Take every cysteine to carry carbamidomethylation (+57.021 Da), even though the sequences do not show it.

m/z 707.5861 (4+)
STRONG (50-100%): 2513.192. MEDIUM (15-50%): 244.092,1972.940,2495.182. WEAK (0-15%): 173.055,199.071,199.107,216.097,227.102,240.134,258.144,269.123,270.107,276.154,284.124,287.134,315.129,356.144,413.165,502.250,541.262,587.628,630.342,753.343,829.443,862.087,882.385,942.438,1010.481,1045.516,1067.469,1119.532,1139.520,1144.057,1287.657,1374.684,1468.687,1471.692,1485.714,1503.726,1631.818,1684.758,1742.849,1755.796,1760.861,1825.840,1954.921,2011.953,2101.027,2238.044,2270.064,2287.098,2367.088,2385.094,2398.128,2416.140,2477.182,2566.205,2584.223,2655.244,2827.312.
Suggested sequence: GDAAPEGEKPDEKESGGKSEAQKPEEK, 99%
PTMs: none
Chemical formula: C116H187N33O49
Calculated mass: 2826.3155 Da
Precursor mass error: -0.1 ppm
Intensity explained: 84%
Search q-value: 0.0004
Stretches of unproven order: G1-D2, G7-E8, P10-D11, G16-K18, S19-E20, A21-Q22, P24-E25, E26-K27
Identified fragments: 2513.19 = y23, 244.09 = b3, 1972.94 = y18, 2495.18 = y23-H2O, 2287.10 = y21, 502.25 = y4, 2416.14 = y22, 1374.68 = y13, 1742.85 = y16-H2O, 2101.03 = y19, 2398.13 = y22-H2O, 541.26 = int. PEGEK, 287.13 = a4, 413.17 = int. PEGE, 315.13 = b4, 1503.73 = y14, 1045.52 = y9, 227.10 = int. PE, 1760.86 = y16, 276.15 = y2, 1631.82 = y15, 2584.22 = y24, 1485.71 = y14-H2O, 1954.92 = y18-H2O, 199.11 = int. PE-CO, 216.10 = a3, 258.14 = y2-H2O, 1067.47 = b11, 173.06 = b2, 587.63 = y16^3, 1144.06 = y21^2, 630.34 = y5, 240.13 = int. AAP, 2827.31 = p, 829.44 = y7, 2270.06 = y21-NH3, 2566.21 = y24-H2O, 862.09 = y24^3, 1287.66 = y12, 284.12 = int. PEG, 356.14 = int. PEE

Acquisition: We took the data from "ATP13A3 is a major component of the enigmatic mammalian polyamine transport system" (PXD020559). The analysed material came from Cricetulus griseus. The study asks why mutant Chinese hamster ovary cells (CHO-MG) take up less polyamine and resist the polyamine synthesis inhibitor MGBG. Label-free membrane proteomics compared four biological replicates each of wild-type CHO and CHO-MG cells, alongside genome sequencing and knockdown or complementation of ATP13A3. Sample details: strain: CHO cells; material: cells; extract: membrane fraction. Enzymatic digestion was performed using trypsin. MS/MS acquired on Q Exactive HF. These are deconvoluted peaks, so an ion of higher charge, the precursor included, can appear at its 1+ m/z.